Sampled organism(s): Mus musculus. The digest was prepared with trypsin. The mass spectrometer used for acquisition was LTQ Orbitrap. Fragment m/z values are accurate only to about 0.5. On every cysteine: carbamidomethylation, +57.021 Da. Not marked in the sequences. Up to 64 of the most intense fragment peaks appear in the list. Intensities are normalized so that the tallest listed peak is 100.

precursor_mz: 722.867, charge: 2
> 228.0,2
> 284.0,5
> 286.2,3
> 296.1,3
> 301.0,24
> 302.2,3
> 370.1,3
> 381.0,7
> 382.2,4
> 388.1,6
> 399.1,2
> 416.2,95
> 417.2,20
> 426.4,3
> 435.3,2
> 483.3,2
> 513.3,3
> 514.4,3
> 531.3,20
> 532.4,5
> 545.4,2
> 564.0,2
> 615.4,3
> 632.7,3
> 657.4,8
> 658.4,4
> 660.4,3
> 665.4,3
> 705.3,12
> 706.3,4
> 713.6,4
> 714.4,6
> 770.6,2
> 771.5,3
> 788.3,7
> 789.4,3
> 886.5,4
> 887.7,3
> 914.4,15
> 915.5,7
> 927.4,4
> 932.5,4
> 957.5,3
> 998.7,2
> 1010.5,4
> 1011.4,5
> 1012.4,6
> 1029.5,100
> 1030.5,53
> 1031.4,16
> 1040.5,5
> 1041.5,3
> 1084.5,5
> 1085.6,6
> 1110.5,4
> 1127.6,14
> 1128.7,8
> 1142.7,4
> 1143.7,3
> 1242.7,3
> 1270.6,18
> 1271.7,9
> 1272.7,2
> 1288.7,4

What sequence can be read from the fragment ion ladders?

The precursor's neutral mass is 1443.719 Da, given m/z 722.867 and charge 2+.

y series | from C-terminus | start H2O + H+ (19.018):
y? 416.2: +397.2 = a gap, not read here
y? 531.3: +115.1 = D
y? 660.4: +129.1 = E
y? 788.3: +127.9 = K/Q
Step from the last y ion to MH+: 656.4 = a gap, not read here

b series | from N-terminus | start H+ (1.007):
b2 301.0: +300.0 = a gap that fits H + Y, or N + W (order open)
b3 388.1: +87.1 = S
b5 657.4: +269.3 = a gap that fits L/I + R (order open)
b7 914.4: +257.0 = a gap that fits A + W, or C(+57.02) + P, or E + K/Q, or R + T (order open)
b8 1029.5: +115.1 = D
b9 1142.7: +113.2 = L/I
b10 1270.6: +127.9 = K/Q
Subtracting water and the last b ion from MH+: 156.1 = R

Together the steps give [300.0 Da]S[269.3 Da](K/Q)EDL(K/Q)R, with each open stretch written as its mass. L is written for L/I.

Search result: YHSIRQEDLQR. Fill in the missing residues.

300.0 Da is YH, whose residues add up to 300.122.
269.3 Da is IR, whose residues add up to 269.185.
Peptide mass: 1443.722 Da (calculated).

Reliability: high
Peaks accounted for: y(2)-NH3 at 286.2, b(2) at 301.0, b(3)-H2O at 370.1, b(3) at 388.1, y(3)-NH3 at 399.1, y(3) at 416.2, y(3) isotope at 417.2, b(4)-H2O at 483.3, y(4)-H2O at 513.3, y(4) at 531.3, y(4) isotope at 532.4, b(5) at 657.4, b(5) isotope at 658.4, y(5) at 660.4, y(6) at 788.3, y(6) isotope at 789.4, b(7) at 914.4, b(7) isotope at 915.5, y(7)-NH3 at 927.4, b(8)-H2O at 1011.4, b(8)-NH3 at 1012.4, b(8) at 1029.5, b(8) isotope at 1030.5, y(8)-NH3 at 1040.5, y(8)-NH3 isotope at 1041.5, y(9)-NH3 at 1127.6, y(9)-NH3 isotope at 1128.7, b(9) at 1142.7, b(9) isotope at 1143.7, b(10) at 1270.6, b(10) isotope at 1271.7